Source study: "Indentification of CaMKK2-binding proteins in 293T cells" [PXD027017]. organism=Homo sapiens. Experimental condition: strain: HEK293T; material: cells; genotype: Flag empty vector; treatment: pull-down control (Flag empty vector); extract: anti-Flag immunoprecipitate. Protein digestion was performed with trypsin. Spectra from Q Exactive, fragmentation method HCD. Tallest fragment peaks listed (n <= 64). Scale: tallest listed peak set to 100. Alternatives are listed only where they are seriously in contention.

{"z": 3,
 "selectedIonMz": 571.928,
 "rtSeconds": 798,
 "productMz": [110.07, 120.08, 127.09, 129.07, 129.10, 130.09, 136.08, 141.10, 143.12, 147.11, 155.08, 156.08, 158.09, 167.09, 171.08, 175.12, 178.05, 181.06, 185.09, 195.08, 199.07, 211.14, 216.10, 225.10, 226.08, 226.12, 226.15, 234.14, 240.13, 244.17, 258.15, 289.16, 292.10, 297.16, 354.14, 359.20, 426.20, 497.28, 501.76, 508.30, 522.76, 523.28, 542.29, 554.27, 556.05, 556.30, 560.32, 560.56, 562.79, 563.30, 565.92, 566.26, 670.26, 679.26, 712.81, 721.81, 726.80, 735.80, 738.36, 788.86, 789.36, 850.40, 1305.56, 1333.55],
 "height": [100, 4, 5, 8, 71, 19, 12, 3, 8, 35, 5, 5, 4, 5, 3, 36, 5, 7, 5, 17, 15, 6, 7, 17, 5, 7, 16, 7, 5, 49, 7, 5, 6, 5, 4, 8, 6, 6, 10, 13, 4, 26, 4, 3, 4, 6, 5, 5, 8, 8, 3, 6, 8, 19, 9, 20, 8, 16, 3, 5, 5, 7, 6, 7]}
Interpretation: HSENETSDREDGLPK
Reliability: 0.90
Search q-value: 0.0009
Measured neutral mass: 1712.762 Da
Order not fixed by the main ion series: N4-G12
Peak annotations:
  110.07 H immonium
  129.10 y1-18
  244.17 y2
  147.11 y1
  130.09 y1-17
  679.26 b12^2
  225.10 b2
  735.80 b13^2
  226.15 y2-18
  670.26 b12-18^2
  726.80 b13-18^2
  789.36 y14^2 13C
  226.08 b4-17^2
  788.86 y14^2
  354.14 b3
  565.92 p-18^3